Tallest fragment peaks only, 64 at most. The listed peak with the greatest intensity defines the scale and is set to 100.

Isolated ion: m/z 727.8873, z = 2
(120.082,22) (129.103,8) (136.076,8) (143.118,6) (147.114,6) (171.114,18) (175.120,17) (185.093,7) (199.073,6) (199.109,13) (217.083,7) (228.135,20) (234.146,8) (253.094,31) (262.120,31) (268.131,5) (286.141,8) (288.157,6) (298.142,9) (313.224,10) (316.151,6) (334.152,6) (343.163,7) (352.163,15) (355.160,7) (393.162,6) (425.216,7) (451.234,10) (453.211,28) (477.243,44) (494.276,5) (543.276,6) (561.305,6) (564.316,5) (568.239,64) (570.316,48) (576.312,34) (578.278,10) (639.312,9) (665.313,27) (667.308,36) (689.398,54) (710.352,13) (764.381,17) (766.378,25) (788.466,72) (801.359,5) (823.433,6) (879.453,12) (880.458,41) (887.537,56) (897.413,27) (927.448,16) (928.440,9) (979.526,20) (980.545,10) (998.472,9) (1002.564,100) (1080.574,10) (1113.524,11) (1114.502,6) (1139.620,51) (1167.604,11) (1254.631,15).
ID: S[+27.9949]TVHDVVLVGGSTR
Conf.: 0.40
Other candidates: [+27.9949]-STVHDVVLVGGSTR 0.35; ST[+27.9949]VHDVVLVGGSTR 0.15
Localization is not certain.
Annotation, taking the likeliest candidate: {"y1": 175.120, "y5": 477.243, "y6": 576.312, "y7": 689.398, "y8": 788.466, "y9": 887.537, "y10": 1002.564, "y11": 1139.620, "y11++": 570.316, "b2": 217.083, "b3": 316.151, "b4": 453.211, "b5": 568.239, "b6": 667.308, "b7": 766.378, "b8": 879.453, "y11-H2O++": 561.305, "b2-H2O": 199.073, "b3-H2O": 298.142, "a3": 288.157, "a4": 425.216, "a6": 639.312, "HD internal": 253.094, "VHD internal": 352.163, "VHDV internal": 451.234}

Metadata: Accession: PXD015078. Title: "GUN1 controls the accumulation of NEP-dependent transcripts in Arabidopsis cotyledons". organism=Arabidopsis thaliana. Sample conditions: strain: Col-0; genotype: wild type; material: seedlings (cotyledons); treatment: lincomycin; time: 6 days after sowing; extract: soluble protein fraction. Digested with trypsin. Analysis was carried out on Q Exactive.